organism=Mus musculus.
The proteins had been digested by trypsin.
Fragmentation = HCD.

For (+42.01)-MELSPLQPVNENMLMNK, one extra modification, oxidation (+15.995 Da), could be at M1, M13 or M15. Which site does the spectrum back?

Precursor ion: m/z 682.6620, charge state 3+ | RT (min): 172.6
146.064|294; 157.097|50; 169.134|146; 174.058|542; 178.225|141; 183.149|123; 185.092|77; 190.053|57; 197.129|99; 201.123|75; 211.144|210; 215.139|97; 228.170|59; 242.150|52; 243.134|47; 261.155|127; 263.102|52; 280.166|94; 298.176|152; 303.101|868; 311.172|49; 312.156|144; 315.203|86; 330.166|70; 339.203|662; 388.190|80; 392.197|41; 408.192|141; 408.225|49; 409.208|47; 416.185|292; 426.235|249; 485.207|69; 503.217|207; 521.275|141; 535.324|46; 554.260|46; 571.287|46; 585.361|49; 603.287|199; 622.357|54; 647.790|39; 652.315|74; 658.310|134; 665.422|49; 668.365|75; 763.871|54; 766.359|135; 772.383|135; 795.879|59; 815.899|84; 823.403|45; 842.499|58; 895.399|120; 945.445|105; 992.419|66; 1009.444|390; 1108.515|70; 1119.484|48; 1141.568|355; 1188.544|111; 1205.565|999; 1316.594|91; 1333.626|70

Looking at y3 at 408.192 and y4 at 521.275, the match is with M15, not with M13. The evidence from b1 at 174.058, b2 at 303.101 and y10 at 1205.565 fits M15 and not M1. Result: site M15, (+42.01)-MELSPLQPVNENMLM(+15.99)NK.

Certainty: confident, 99%
Fragment annotation:
146.064 → a1
157.097 → internal SP-CO
169.134 → internal PV-CO
174.058 → b1
183.149 → internal PL-CO
185.092 → internal SP
197.129 → internal PV
201.123 → internal LS
211.144 → internal PL
215.139 → internal EL-CO
242.150 → internal LQ
243.134 → internal EL
261.155 → y2
280.166 → internal LSP-H2O
298.176 → internal LSP
303.101 → b2
311.172 → internal PVN
312.156 → internal ELS-H2O
330.166 → internal ELS
339.203 → internal PLQ
388.190 → a3
408.192 → y3
416.185 → b3
426.235 → internal SPLQ
485.207 → b4-H2O
503.217 → b4
521.275 → y4
535.324 → internal PLQPV
554.260 → internal PVNEN
571.287 → y10-CH4SO^2+
603.287 → y10^2+
652.315 → y5
658.310 → y11-H2O^2+
763.871 → y13-NH3^2+
766.359 → y6
772.383 → y13^2+
815.899 → y14^2+
823.403 → b7-H2O
895.399 → y7
945.445 → y8-CH4SO
992.419 → y8-NH3
1009.444 → y8
1108.515 → y9
1141.568 → y10-CH4SO
1188.544 → y10-NH3
1205.565 → y10
1316.594 → y11-NH3
1333.626 → y11